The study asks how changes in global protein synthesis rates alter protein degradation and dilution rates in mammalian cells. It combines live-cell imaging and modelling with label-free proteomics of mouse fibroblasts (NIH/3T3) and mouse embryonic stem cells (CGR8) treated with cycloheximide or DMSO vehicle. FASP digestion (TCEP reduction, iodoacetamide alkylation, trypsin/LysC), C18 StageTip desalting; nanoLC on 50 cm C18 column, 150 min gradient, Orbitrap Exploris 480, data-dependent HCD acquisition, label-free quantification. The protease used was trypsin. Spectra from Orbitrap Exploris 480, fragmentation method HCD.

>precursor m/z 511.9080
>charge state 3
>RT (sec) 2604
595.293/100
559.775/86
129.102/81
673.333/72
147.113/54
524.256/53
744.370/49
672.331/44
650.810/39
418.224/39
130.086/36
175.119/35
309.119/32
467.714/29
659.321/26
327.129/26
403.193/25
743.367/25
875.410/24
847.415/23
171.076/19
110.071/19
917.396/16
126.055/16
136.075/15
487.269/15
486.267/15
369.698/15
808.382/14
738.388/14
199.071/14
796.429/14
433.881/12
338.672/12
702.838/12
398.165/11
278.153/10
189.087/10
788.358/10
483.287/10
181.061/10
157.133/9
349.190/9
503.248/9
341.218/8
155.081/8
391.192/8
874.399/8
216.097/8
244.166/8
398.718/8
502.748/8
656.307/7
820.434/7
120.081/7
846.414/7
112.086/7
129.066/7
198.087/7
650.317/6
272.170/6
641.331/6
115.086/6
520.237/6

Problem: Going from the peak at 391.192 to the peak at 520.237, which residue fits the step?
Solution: The observed gap, 129.045, agrees with the residue mass of glutamate (E), 129.043.

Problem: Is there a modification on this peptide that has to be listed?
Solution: No modifications to list.

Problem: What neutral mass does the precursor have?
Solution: 1532.702 Da [(m/z − 1.00728) × 3].

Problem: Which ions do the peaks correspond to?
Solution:
  175.12 y1
  391.19 y3
  520.24 y4
  338.67 y5++
  403.19 y6++
  467.71 y7++
  524.26 y8++
  559.78 y9++
  595.29 y10++
  659.32 y11++
  702.84 y12++
  788.36 y6-NH3
  917.40 y7-NH3
  650.32 y11-H2O++
  650.81 y11-NH3++
  199.07 b2-H2O
  327.13 b3-H2O
  398.17 b4-H2O
  189.09 a2
  112.09 imm(R-NH3)

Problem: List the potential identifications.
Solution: ESQAALEERESER (0.99)
Probable second peptide in the scan: RLTDADAMK, charge 2, m/z 510.76; its peaks: y1 147.11, y2 278.15, y3 349.19, b4 486.27, b6 672.33, b7 743.37